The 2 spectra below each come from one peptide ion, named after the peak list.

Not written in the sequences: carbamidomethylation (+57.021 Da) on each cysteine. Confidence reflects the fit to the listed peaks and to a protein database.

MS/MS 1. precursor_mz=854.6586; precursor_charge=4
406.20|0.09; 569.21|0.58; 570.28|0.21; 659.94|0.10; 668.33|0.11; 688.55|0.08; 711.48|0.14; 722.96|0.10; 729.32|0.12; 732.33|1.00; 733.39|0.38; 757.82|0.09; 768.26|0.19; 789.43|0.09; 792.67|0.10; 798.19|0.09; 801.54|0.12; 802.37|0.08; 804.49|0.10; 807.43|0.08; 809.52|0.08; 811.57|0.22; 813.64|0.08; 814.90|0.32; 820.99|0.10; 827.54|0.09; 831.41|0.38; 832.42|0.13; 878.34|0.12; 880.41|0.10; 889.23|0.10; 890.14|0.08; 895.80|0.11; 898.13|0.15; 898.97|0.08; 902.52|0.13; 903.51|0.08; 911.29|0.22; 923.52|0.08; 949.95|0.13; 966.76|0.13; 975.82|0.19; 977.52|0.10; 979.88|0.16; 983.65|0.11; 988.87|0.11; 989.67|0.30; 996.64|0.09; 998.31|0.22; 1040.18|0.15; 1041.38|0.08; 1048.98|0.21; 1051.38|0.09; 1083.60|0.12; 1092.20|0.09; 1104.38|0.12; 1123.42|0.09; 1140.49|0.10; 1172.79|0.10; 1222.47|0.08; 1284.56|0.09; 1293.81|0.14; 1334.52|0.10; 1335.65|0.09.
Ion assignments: 406.20 = y3 +CAR; 569.21 = y4 +Y; 732.33 = y5 +Y; 831.41 = y6 +V; 902.52 = y7 +A; 1104.38 = y9 +DS; 811.57 = y14^2; 975.82 = y17^2 +QLS; 729.32 = b7; 1172.79 = b12; 668.33 = b13^2 +Y; 798.19 = b15^2 +MQ; 898.13 = b17^2 +LS; 998.31 = b19^2 +SL; 1092.20 = b21^2 +TS; 809.52 = b8-NH3; 711.48 = b7-H2O or y12^2; 570.28 = y4+i; 733.39 = y5+i; 832.42 = y6+i; 903.51 = y7+i
Proposed sequence: ATLTVDKPSSTAYMQLSSLTSEDSAVYYCAR
Posterior probability: 99%
Matched intensity: 48%

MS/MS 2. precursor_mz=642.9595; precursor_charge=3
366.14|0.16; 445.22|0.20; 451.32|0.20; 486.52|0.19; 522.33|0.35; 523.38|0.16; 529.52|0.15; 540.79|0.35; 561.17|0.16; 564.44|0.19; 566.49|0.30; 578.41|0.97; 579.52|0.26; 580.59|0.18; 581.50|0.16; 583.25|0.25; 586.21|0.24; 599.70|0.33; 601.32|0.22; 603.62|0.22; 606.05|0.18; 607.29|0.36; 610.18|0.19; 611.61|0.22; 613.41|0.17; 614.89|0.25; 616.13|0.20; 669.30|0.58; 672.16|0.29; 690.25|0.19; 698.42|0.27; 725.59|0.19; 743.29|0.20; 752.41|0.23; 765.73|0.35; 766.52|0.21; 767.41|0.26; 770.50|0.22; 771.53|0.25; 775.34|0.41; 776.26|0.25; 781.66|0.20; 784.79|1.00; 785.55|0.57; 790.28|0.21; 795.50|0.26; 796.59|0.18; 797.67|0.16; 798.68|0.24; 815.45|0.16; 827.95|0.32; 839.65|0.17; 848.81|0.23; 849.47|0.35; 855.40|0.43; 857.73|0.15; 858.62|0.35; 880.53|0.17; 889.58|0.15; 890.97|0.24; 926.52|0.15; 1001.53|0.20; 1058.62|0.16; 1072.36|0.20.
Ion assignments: 669.30 = y5; 855.40 = y6 +W; 926.52 = y7 +A; 784.79 = y13^2; 848.81 = y14^2 +E; 601.32 = b5; 743.29 = b7 +AA; 1001.53 = b9 +EE; 1072.36 = b10 +A; 890.97 = b15^2; 583.25 = b5-H2O
Proposed sequence: TEEQIAAEEAWYETEK
Posterior probability: 90%
Matched intensity: 22%

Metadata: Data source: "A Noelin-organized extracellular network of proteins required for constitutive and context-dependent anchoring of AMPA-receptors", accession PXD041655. Species in the dataset: Mus musculus and Rattus norvegicus. Cleavage enzyme: trypsin. MS2 fragmentation method: CID. The fragment scans are low resolution (about ±0.5 m/z).